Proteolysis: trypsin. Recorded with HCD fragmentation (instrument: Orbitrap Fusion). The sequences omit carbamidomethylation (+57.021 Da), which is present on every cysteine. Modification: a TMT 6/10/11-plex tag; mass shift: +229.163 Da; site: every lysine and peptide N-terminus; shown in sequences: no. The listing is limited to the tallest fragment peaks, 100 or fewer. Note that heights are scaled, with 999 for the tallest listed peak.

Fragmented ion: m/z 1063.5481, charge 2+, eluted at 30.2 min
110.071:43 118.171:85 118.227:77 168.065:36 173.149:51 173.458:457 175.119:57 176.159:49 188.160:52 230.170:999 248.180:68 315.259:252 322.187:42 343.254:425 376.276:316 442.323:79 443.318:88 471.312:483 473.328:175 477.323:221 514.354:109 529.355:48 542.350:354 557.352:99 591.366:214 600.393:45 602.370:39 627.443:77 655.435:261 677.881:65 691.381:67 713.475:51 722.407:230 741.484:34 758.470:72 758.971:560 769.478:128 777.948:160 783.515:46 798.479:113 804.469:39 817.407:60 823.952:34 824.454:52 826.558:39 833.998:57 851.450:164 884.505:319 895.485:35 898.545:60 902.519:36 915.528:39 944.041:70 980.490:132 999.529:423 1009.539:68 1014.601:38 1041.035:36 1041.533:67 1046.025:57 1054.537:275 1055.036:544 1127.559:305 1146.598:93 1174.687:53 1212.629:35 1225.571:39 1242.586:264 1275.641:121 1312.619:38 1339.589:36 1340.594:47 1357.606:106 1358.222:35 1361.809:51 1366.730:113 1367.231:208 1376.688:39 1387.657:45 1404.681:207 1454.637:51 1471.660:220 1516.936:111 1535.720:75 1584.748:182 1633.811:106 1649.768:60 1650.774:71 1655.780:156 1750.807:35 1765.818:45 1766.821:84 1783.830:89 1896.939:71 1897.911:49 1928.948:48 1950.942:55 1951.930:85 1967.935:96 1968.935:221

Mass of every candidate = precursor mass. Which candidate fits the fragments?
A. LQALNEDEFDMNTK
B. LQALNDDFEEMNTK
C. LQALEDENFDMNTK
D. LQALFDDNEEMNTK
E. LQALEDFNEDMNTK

B = LQALNDDFEEMNTK. The b and y ion matches total 18 for A, 26 for B, 16 for C, 20 for D and 16 for E.

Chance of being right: 0.99
Ions assigned:
tag ion 230.170
a1 315.259
b1 343.254
y1 376.276
a2 443.318
b2 471.312
y2 477.323
a3 514.354
b3 542.350
y3 591.366
a4 627.443
b4 655.435
y4 722.407
a5 741.484
b5 769.478
y5 851.450
b6 884.505
y6 980.490
b7 999.529
prec-H2O^2 1054.537
prec-NH3^2 1055.036
y7 1127.559
b8 1146.598
y8-NH3 1225.571
y8 1242.586
b9 1275.641
y9-NH3 1340.594
y9 1357.606
a10 1376.688
b10-NH3 1387.657
b10 1404.681
y10-NH3 1454.637
y10 1471.660
b11 1535.720
y11 1584.748
b12 1649.768
b12+i 1650.774
y12 1655.780
b13 1750.807
y13-H2O 1765.818
y13-NH3 1766.821
y13 1783.830